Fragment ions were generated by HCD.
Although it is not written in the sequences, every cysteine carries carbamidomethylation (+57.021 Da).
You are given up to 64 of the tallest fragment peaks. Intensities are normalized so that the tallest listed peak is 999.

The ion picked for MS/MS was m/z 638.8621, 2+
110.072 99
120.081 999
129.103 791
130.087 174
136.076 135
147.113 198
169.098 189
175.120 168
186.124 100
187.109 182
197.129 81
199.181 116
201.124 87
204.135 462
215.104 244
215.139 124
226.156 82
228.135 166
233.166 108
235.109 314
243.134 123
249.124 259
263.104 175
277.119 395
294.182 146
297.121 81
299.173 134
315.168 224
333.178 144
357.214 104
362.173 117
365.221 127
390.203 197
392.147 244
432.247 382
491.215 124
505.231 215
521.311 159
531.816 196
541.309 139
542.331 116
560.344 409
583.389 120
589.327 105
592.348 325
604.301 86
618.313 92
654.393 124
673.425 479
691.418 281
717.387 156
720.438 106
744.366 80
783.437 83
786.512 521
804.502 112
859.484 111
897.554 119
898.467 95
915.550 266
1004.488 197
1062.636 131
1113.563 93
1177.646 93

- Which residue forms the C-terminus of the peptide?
  Lysine, symbol K.

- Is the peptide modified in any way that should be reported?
  No, none to report.

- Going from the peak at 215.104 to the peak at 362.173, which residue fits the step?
  Taking the difference yields 147.069, in agreement with phenylalanine (F), residue mass 147.068.

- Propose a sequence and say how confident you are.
  #1 VDFELIKVEGK - very high, 99%

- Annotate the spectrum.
  120.081 (imm(F)); 129.103 (y(1)-18); 786.512 (y(7)); 673.425 (y(6)); 204.135 (y(2)); 560.344 (y(5)); 277.119 (internal FE); 432.247 (y(4)); 235.109 (internal DF-28); 915.550 (y(8)); 249.124 (internal FE-28); 392.147 (internal DFE); 215.104 (b(2)); 315.168 (y(3)-18); 505.231 (internal DFEL); 147.113 (y(1)); 390.203 (internal FEL); 531.816 (y(9)(2+)); 187.109 (a(2)); 263.104 (internal DF); 130.087 (y(1)-17); 717.387 (b(6)); 333.178 (y(3)); 215.139 (internal EL-28); 491.215 (b(4)); 243.134 (internal EL); 897.554 (y(8)-18); 362.173 (b(3)); 542.331 (y(5)-18); 589.327 (y(10)(2+)); 357.214 (internal KVE); 186.124 (y(2)-18); 1177.646 (y(10)); 604.301 (b(5))